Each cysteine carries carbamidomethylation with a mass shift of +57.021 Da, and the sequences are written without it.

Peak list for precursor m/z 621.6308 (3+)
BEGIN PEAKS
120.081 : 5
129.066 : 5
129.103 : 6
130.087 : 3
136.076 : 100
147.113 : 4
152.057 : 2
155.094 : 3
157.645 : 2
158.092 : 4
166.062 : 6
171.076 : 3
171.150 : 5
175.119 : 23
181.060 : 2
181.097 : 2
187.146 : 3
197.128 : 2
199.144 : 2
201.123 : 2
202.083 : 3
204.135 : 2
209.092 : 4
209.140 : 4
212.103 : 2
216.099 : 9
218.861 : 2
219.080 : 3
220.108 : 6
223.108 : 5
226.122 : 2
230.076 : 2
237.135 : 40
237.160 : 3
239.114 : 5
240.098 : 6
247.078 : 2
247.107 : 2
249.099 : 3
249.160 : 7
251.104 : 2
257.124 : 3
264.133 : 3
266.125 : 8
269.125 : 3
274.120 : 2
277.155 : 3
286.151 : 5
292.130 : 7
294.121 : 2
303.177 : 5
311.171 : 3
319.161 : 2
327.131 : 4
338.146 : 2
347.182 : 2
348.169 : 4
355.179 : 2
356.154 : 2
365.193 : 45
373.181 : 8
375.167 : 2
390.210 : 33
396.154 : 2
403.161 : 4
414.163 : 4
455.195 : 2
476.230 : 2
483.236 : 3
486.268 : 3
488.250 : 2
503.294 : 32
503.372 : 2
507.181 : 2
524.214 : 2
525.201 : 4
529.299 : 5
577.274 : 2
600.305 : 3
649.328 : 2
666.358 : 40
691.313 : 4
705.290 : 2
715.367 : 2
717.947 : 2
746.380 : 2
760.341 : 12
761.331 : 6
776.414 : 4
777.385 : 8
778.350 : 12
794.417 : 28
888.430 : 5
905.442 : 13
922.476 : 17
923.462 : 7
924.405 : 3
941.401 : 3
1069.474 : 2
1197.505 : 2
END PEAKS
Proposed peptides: {"VHQPDNSYQQYISQR": "very strong"}
PTMs: none; Precursor mass error: -0.1 ppm; Matched intensity: 73%; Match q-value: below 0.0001; Protein: Exported protein (PMI2504, B4EWX2); Location: 37-51; Species: Proteus mirabilis; Measured neutral mass: 1861.871 Da; Order not shown by the fragments: V1-H2, P4-D5
Fragment matches:
136.076: imm Y
158.092: y1-17
175.119: y1
201.123: IS internal
202.083: NS internal
209.140: a2
216.099: SQ internal
223.108: SY-28 internal
230.076: DN internal
237.135: b2
249.160: YI-28 internal
251.104: SY internal
257.124: QQ internal
264.133: YQ-28 internal
266.125: HQ internal
277.155: YI internal
286.151: y2-17
292.130: YQ internal
303.177: y2
327.131: PDN internal
347.182: b3-18
348.169: b3-17
365.193: b3
373.181: y3-17
390.210: y3
414.163: PDNS internal
486.268: y4-17
503.294: y4
577.274: b5
649.328: y5-17
666.358: y5
691.313: b6
760.341: b7-18
777.385: y6-17
778.350: b7
794.417: y6
905.442: y7-17
922.476: y7
1069.474: b9

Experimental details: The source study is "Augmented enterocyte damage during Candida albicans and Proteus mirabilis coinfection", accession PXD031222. Species in the dataset: Candida albicans and Proteus mirabilis HI4320. The sample: strain: HI4320; medium: KBM cell culture medium; treatment: none (unconditioned medium); time: 5 h. Cleavage enzyme: trypsin. Spectra from Q Exactive HF.